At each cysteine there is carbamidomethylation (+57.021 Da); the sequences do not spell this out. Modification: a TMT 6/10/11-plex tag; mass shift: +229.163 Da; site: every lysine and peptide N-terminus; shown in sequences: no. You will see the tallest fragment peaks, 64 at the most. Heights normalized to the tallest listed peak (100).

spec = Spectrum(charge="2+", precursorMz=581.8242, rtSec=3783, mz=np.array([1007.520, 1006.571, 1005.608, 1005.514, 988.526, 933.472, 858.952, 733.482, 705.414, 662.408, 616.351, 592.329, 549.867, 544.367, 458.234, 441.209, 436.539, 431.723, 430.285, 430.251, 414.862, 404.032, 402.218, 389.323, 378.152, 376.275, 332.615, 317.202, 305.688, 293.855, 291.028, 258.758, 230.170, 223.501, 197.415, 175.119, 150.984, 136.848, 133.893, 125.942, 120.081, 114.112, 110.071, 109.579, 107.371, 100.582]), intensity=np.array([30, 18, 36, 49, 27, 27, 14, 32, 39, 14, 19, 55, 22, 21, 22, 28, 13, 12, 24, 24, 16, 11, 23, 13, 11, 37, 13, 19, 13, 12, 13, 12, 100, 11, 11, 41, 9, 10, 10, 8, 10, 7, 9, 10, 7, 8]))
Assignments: immonium F = 120.081; y1 = 175.119; whole tag = 230.170; b1 = 317.202; y4-NH3 = 441.209; y4 = 458.234; b3 = 592.329; b4 = 705.414; b7 = 988.526
Best candidate: SFQLPGER
Probability: 90%
Mods: only the fixed ones; Calculated monoisotopic mass: 1161.6345 Da; Mass error: -0.6 ppm; Intensity explained: 35%; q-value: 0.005; Taxon: Felis catus; Neutral mass: 1161.634 Da

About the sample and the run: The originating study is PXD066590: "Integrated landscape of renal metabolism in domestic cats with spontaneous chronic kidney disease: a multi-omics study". The origin of the sample is Felis catus. Sample conditions: material: kidney medulla. The peptides come from proteins digested with trypsin. The mass spectrometer was Orbitrap Fusion Lumos.